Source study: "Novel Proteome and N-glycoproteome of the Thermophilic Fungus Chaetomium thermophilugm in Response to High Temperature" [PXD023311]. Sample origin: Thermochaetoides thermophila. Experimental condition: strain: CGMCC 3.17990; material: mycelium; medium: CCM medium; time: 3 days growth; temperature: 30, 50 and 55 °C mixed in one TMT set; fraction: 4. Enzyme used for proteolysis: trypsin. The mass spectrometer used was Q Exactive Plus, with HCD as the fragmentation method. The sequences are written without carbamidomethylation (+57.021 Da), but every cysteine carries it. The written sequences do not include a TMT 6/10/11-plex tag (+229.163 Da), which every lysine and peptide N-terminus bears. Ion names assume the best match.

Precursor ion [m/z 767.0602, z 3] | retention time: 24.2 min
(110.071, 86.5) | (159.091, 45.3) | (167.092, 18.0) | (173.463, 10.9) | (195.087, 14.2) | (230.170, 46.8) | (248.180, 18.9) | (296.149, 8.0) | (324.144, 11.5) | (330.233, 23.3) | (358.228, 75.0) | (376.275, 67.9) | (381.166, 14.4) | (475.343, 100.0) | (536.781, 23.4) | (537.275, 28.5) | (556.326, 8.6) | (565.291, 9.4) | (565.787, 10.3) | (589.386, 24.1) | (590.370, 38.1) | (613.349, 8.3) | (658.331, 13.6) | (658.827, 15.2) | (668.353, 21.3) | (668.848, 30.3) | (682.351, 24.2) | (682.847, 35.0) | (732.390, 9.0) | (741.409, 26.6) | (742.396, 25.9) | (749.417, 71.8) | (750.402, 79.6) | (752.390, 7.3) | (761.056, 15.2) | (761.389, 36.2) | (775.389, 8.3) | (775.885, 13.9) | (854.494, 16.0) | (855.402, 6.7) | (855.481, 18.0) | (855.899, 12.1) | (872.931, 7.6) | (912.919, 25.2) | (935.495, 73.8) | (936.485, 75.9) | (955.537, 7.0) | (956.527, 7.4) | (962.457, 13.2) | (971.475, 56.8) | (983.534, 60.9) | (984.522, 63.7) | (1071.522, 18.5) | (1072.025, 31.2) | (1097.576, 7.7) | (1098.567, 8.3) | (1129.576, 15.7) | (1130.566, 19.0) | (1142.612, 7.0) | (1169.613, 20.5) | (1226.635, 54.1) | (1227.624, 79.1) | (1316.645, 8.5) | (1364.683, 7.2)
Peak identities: [(376.275, "y1 +K"), (475.343, "y2 +V"), (590.370, "y3 +N(+0.98)"), (750.402, "y4 +C"), (936.485, "y5 +W"), (537.275, "y6^2 +H"), (1130.566, "y7 +G"), (565.787, "y7^2"), (1316.645, "y8 +W"), (658.827, "y8^2"), (971.475, "y14^2"), (358.228, "b1 +Q"), (556.326, "b3 +PT"), (613.349, "b4 +G"), (741.409, "b5 +Q"), (854.494, "b6 +L"), (983.534, "b7 +E"), (1169.613, "b8 +W"), (1226.635, "b9 +G"), (682.351, "b10^2 +H"), (775.389, "b11^2 +W"), (855.402, "b12^2 +C"), (912.919, "b13^2 +N(+0.98)"), (962.457, "b14^2 +V"), (732.390, "y4-18"), (330.233, "a1"), (955.537, "a7"), (761.056, "precursor-18^3"), (761.389, "precursor-17^3"), (167.092, "internal GH-28"), (195.087, "internal GH"), (296.149, "internal HW-28"), (324.144, "internal HW"), (381.166, "internal WGH"), (110.071, "immonium H"), (159.091, "immonium W"), (230.170, "intact tag"), (682.847, "b10^2 M+1"), (775.885, "b11^2 M+1"), (855.899, "b12^2 M+1")]
Ranking:
  QPTGQLEWGHWCN(+0.98)VK - 0.65
  QPTGQ(+0.98)LEWGHWCNVK - 0.05
The site of the modification is ambiguous.
Neutral mass: 2298.159 Da